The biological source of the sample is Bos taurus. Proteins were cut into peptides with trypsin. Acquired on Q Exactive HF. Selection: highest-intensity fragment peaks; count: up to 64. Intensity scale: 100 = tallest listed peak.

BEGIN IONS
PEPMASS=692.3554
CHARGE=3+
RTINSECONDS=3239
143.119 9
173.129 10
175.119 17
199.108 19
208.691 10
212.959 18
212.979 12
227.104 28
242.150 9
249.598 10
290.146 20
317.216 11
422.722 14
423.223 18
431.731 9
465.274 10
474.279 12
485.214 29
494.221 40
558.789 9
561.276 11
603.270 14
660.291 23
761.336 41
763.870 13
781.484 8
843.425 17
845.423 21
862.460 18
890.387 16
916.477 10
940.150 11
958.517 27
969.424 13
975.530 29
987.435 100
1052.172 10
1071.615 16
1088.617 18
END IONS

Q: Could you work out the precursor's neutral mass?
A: By the relation M = (m/z − 1.00728) × 3, M is 2074.044 Da.

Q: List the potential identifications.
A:
- QAQLHVQGLLPETGPTDDR, secure

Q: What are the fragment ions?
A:
  175.119 y1+
  199.108 internal-PT
  227.104 internal-PE
  242.150 internal-QL
  290.146 y2+
  422.722 b8-H2O++
  423.223 b8-NH3++
  431.731 b8++
  485.214 y9-H2O++
  494.221 y9++
  561.276 b5-NH3+
  603.270 y5+
  660.291 y6+
  761.336 y7+
  845.423 b8-NH3+
  862.460 b8+
  890.387 y8+
  958.517 b9-NH3+
  969.424 y9-H2O+
  975.530 b9+
  987.435 y9+
  1088.617 b10+

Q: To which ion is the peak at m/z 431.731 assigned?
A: The ion b8++ accounts for m/z 431.731: the first 8 residues (QAQLHVQG), charge 2+.

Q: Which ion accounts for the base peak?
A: The ion at m/z 987.435 is y9+, corresponding to the last 9 residues (PETGPTDDR), charge 1+.

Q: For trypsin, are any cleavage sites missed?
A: Missed sites: 0.

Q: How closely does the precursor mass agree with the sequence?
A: m/z (calc) = 692.3554; error = 0.0 ppm.